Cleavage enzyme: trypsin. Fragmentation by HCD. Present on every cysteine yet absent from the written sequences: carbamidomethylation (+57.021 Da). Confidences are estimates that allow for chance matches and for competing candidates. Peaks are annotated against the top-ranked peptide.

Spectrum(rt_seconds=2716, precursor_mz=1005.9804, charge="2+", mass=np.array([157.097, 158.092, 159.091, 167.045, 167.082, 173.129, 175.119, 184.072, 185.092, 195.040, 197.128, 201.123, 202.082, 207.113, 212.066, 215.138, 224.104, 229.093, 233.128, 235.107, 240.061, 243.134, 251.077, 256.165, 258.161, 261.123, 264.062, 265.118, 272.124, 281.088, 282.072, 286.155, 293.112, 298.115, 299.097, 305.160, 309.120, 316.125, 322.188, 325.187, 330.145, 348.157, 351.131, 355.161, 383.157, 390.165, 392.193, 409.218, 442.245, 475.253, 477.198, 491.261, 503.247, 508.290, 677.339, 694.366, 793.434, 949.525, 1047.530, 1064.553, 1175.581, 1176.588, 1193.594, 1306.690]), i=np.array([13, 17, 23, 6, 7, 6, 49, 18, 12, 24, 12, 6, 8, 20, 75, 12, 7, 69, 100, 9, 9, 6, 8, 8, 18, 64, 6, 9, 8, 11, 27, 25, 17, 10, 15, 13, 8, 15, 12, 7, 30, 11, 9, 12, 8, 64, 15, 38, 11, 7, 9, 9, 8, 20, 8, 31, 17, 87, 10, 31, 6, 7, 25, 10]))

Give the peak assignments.
175.12 y1 +R
322.19 y2 +F
409.22 y3 +S
508.29 y4 +V
694.37 y5 +W
793.43 y6 +V
949.53 y8 +GV
1064.55 y9 +N[+0.9840]
1193.59 y10 +E
229.09 b2 +NN
316.13 b3 +S
158.09 y1-NH3
305.16 y2-NH3
392.19 y3-NH3
491.26 y4-NH3
677.34 y5-NH3
1047.53 y9-NH3
1175.58 y10-H2O
212.07 b2-NH3
298.12 b3-H2O
299.10 b3-NH3
157.10 internal GV
167.08 internal SP-H2O
184.07 internal NS-H2O
185.09 internal SP
202.08 internal NS
207.11 internal SF-CO
215.14 internal EI-CO
233.13 internal PY-CO
235.11 internal SF
243.13 internal EI
256.17 internal GVV
258.16 internal VW-CO
261.12 internal PY
265.12 internal YE-CO
272.12 internal N[+0.9840]GV
286.16 internal VW
293.11 internal YE
330.15 internal SPY-H2O
348.16 internal SPY
390.17 internal PYE
442.25 internal GVVW
477.20 internal SPYE
503.25 internal PYEI
159.09 immonium W
1176.59 y10-H2O isotope

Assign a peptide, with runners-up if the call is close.
NNSPYEIEN[+0.9840]GVVWVSFR (confidence 0.99)